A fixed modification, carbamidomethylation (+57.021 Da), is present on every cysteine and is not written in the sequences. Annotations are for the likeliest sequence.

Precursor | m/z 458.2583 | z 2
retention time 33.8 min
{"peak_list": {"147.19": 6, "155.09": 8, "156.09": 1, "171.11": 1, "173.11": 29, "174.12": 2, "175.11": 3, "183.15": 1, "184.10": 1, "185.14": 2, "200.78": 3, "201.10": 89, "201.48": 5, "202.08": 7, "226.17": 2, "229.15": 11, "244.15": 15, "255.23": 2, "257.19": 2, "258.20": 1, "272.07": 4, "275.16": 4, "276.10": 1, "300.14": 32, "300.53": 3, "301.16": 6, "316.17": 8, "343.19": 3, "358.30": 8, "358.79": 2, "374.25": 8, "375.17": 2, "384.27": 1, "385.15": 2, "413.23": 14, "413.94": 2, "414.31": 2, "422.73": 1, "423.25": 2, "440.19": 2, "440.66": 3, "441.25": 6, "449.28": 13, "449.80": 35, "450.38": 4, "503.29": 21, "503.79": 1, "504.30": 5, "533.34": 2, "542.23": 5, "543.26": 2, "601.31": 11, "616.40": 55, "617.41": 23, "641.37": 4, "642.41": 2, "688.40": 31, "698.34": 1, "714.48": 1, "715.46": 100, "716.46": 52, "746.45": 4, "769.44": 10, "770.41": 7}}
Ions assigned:
147.19 y1 +K
275.16 y2 +Q
374.25 y3 +V
503.29 y4 +E
616.40 y5 +L
715.46 y6 +V
358.30 y6 2+
201.10 b2 +AE
300.14 b3 +V
413.23 b4 +L
542.23 b5 +E
641.37 b6 +V
769.44 b7 +Q
257.19 y2-H2O
173.11 a2
449.28 parent-H2O 2+
375.17 y3 M+1
543.26 b5 M+1
617.41 y5 M+1
716.46 y6 M+1
Sequence: AEVLEVQK
Conf.: 0.99
PTMs: none; Calculated monoisotopic mass: 914.5073 Da; Precursor mass error: -5.7 ppm; Intensity explained: 68%; Backbone bonds with an ion: 6 of 7; Protein match: Uncharacterized protein (AB1Y20_011558, A0AB34IJH0); Protein's organism: Prymnesium parvum; Order not fixed by the main ion series: A1-E2

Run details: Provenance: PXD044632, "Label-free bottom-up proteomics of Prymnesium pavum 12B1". The sample was taken from Prymnesium parvum. Digestion protease: trypsin. Mass spectrometer Orbitrap Fusion, fragmentation CID. MS2 resolution: low (0.5 m/z tolerance).